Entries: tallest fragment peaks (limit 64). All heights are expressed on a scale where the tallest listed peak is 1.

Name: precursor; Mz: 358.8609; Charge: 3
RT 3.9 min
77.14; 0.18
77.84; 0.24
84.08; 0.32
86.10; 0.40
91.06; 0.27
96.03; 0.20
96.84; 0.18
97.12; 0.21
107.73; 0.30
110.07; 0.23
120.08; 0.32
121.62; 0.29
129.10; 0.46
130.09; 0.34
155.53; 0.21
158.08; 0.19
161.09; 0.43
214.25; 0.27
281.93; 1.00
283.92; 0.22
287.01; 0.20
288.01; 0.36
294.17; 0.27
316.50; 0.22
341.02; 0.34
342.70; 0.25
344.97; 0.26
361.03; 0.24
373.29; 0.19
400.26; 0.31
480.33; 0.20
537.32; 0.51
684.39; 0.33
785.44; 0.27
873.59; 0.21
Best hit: TSTTFHRPK [99%]
Theoretical neutral mass: 1073.5618 Da
Error: -0.9 ppm
Matched intensity: 36%
Bond coverage: 4 of 8
From protein: Large ribosomal subunit protein uL23 N-terminal domain-containing protein (ASPBRDRAFT_199197, A0A1L9UAS4)
Residues: 39-47
Precursor neutral mass: 1073.561 Da
Residues whose order the peaks leave open: T1-T3, R7-K9
Labelled peaks:
y3: 400.26
y4: 537.32
y5: 684.39
y5++: 342.70
y6: 785.44
y1-H2O: 129.10
y1-NH3: 130.09
a2: 161.09
Imm-K-NH3: 84.08
Imm-H: 110.07
Imm-F: 120.08

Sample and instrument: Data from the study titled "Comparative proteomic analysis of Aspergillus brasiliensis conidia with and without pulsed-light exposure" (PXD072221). Organism: Aspergillus brasiliensis CBS 101740. The digesting enzyme was trypsin. Measured on Q Exactive HF.